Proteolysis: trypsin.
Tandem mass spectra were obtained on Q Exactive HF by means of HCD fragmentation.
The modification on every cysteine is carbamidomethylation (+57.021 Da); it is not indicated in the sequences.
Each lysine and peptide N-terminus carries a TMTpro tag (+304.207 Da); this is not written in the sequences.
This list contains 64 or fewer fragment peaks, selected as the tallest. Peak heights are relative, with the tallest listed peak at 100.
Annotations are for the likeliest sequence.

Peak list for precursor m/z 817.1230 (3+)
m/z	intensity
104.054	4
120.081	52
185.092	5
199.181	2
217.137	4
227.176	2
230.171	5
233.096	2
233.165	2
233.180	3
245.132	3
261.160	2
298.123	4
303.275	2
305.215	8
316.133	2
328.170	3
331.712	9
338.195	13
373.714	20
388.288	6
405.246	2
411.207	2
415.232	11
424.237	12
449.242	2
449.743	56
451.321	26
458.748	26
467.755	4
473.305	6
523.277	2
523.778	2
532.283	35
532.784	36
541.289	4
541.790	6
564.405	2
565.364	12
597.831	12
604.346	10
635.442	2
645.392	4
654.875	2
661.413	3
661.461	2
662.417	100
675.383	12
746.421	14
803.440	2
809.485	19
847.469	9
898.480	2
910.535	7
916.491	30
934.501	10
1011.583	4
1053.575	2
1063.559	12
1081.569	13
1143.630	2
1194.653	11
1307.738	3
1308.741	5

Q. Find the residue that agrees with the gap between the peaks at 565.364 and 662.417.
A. Observed difference: 97.053. Matching residue: proline (P). Residue mass: 97.053.

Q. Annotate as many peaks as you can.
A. y3 (662.42), immonium F (120.08), b7-H2O (916.49), y1 (451.32), y4 (809.49), b5 (746.42), b8 (1081.57), y2 (565.36), b4 (675.38), b8-H2O (1063.56), b9 (1194.65), b7 (934.50), b3 (604.35), y3^2 (331.71), b6 (847.47), intact tag (305.22), y5 (910.54), b2 (473.31), immonium M (104.05), y3-NH3 (645.39), int. LM-CO (217.14), y6 (1011.58), int. LM (245.13), b10 (1307.74), int. IL (227.18), a8 (1053.58), int. FI (261.16), int. FI-CO (233.17), int. IL-CO (199.18), int. TSFI (449.24), y4^2 (405.25), int. MT (233.10)

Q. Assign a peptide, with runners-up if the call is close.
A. PAMAATSFILMTTFPNK
Estimated confidence: almost certain
Lower-ranked matches: none close

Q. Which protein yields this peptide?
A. NSFL1 cofactor p47 (NSFL1C, Q9UNZ2), residues 330 to 346.

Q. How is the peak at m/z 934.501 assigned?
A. What appears at m/z 934.501 is b7, namely the first 7 residues (PAMAATS), charge 1+.